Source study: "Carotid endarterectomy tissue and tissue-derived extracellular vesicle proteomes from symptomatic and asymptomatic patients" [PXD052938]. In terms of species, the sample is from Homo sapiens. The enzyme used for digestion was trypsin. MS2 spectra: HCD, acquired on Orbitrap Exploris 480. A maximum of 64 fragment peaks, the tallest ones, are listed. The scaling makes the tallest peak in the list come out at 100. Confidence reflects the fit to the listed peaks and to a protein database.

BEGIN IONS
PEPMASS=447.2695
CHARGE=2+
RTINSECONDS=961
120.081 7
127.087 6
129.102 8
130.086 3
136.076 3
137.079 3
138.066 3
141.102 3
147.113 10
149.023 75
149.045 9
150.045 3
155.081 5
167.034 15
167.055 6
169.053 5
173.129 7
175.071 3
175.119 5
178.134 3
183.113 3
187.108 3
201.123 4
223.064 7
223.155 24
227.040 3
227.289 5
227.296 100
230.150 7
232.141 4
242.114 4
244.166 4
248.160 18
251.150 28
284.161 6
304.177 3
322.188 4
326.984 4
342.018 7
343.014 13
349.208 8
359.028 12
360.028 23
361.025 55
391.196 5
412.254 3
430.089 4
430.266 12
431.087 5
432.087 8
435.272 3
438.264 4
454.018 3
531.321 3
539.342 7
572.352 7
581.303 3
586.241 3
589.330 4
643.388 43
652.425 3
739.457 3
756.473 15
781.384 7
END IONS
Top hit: HLAGLAVGR, confident, 99%
Modified residues: none
Precursor error: +0.2 ppm
Protein: EMILIN-1 (EMILIN1, Q9Y6C2)
Residues: 339-347
Organism: Homo sapiens
Precursor neutral mass: 892.524 Da
Residues whose order the peaks leave open: G4-V7
What each peak is:
y1: 175.12
y2: 232.14
y6: 572.35
y7: 643.39
y8: 756.47
b2: 251.15
b3: 322.19
b3-H2O: 304.18
a2: 223.16
parent-H2O++: 438.26